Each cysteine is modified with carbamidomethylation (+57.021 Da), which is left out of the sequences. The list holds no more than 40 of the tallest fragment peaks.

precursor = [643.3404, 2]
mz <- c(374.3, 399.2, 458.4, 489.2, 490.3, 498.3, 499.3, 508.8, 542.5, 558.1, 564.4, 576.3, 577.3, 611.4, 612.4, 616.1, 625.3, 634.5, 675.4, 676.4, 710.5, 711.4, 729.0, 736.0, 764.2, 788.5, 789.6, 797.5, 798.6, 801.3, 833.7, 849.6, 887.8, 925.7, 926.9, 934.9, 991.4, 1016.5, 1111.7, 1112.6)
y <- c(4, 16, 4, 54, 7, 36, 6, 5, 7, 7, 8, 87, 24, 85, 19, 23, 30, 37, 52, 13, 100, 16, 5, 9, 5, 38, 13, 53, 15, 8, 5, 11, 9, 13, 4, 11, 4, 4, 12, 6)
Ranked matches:
1. [+27.9949]-QLEVLVSDQAR (good)
Chemical formula: C54H92N16O20 | Theoretical neutral mass: 1284.6674 Da | Intensity explained: 81% | Backbone bonds with an ion: 7 of 10 | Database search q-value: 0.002 | Observed mass: 1284.666 Da | Order not fixed by the main ion series: Q1-L2, Q9-R11
Assignments:
374.3 y3
399.2 b3
489.2 y4
490.3 y4 13C
498.3 b4
499.3 b4 13C
508.8 y9++
576.3 y5
577.3 y5 13C
611.4 b5
612.4 b5 13C
634.5 precursor-H2O++
675.4 y6
676.4 y6 13C
710.5 b6
711.4 b6 13C
788.5 y7
789.6 y7 13C
797.5 b7
798.6 b7 13C
1016.5 y9
1111.7 b10 or y10-H2O

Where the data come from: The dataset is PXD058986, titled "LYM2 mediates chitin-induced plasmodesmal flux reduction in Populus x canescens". organism=Populus tremula x Populus alba. The study asks whether poplar LYM2 paralogs and PcLYM2-2 splice variants are made as proteins and bind chitin. Leaf protein extracts of soil-grown grey poplar were enriched on chitin magnetic beads, and the pull-downs were separated by SDS-PAGE, digested in-gel and analysed by LC-MS/MS; there is no control group. Conditions of this sample: strain: INRA 717-1B4; material: leaf; extract: chitin bead affinity pull-down, SDS-PAGE gel slice in-gel tryptic digest. The peptides come from proteins digested with trypsin. Which instrument? LTQ Orbitrap Velos. Expect fragment mass errors of up to 0.5 m/z.